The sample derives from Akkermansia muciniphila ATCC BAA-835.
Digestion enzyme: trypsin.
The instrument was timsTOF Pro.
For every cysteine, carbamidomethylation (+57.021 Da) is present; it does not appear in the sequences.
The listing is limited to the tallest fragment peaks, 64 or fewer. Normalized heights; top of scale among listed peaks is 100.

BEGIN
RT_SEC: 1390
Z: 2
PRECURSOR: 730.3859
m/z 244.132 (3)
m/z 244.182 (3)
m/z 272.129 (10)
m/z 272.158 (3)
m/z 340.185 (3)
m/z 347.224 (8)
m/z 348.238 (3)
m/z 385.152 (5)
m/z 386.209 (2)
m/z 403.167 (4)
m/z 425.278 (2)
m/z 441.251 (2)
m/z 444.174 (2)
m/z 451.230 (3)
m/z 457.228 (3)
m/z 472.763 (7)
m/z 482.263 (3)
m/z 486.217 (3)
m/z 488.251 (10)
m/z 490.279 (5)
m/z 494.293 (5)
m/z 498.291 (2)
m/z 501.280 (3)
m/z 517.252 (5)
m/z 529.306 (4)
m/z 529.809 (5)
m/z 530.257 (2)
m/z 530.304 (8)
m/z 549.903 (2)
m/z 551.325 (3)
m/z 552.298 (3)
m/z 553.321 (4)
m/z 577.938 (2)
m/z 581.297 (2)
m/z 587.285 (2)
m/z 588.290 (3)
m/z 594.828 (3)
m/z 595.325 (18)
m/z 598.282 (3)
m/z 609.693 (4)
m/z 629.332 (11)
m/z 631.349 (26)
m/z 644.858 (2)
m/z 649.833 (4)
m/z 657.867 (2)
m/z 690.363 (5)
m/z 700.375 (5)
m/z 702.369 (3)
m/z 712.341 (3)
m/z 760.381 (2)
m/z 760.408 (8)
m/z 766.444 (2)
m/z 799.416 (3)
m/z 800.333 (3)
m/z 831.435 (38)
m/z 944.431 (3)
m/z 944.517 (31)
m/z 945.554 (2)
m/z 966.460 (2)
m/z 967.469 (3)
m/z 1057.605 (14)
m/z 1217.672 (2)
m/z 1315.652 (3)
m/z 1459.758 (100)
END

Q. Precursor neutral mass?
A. 1458.757 Da, obtained as 2 × (m/z − 1.00728).

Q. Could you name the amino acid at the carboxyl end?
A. K (lysine).

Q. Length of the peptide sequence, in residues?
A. Number of residues: 13.

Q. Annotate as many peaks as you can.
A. 347.22 -> y3 | 494.29 -> y4 | 631.35 -> y5 | 760.41 -> y6 | 831.44 -> y7 | 944.52 -> y8 | 472.76 -> y8^2 | 1057.61 -> y9 | 529.31 -> y9^2 | 594.83 -> y10^2 | 272.13 -> b3 | 403.17 -> b4 | 629.33 -> b6 | 700.38 -> b7 | 966.46 -> b9 | 385.15 -> b4-H2O | 244.13 -> a3 | 1459.76 -> precursor | 451.23 -> LAEH internal

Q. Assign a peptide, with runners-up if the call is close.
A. GDVMLLAEHFLSK
Certainty: secure